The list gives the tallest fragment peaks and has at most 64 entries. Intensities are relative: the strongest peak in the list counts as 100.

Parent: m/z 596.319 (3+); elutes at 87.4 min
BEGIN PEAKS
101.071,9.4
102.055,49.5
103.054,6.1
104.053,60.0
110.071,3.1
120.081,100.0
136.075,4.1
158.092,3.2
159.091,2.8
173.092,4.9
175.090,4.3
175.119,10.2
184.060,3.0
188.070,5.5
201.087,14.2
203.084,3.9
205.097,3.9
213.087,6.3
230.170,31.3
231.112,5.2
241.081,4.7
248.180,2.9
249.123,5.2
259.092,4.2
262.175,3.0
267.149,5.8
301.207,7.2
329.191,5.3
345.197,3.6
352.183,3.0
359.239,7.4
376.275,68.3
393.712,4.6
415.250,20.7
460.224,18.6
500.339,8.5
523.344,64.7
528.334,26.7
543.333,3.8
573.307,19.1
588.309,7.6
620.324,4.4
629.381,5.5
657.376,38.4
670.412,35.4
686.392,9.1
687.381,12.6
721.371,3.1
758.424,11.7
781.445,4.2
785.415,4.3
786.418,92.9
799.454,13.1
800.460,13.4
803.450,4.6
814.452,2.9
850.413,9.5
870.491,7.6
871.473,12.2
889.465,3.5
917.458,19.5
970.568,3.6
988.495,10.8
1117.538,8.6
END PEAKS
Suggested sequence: [TMT6plex]-ANLEEMAEFFK[TMT6plex] (99%)
Chemical formula: C76[13C]8H129N15[15N]2O23S
Theoretical neutral mass: 1785.9377 Da
Explained intensity: 77%
Bond coverage: 10 of 10
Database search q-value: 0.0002
Assigned peaks: 376.275 (y1 +K[TMT6plex]), 523.344 (y2 +F), 262.175 (y2++), 670.412 (y3 +F), 799.454 (y4 +E), 870.491 (y5 +A), 301.207 (b1 +[TMT6plex]-A), 415.250 (b2 +N), 528.334 (b3 +L), 657.376 (b4 +E), 786.418 (b5 +E), 917.458 (b6 +M), 988.495 (b7 +A), 1117.538 (b8 +E), 781.445 (y4-H2O), 500.339 (a3), 629.381 (a4), 758.424 (a5), 889.465 (a6), 173.092 (AE-CO internal), 175.090 (MA-CO internal), 201.087 (AE internal), 203.084 (MA internal), 241.081 (EE-H2O internal), 259.092 (EE internal), 102.055 (immonium E), 104.053 (immonium M), 120.081 (immonium F), 230.170 (intact tag), 800.460 (y4 M+1)

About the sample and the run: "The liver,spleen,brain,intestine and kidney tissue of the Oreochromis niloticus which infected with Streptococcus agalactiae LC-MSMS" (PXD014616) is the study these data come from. Derived from Oreochromis niloticus niloticus. Sample details: fraction: 10. Enzyme used for proteolysis: trypsin. Peptides were fragmented with HCD and the spectra were recorded on Q Exactive.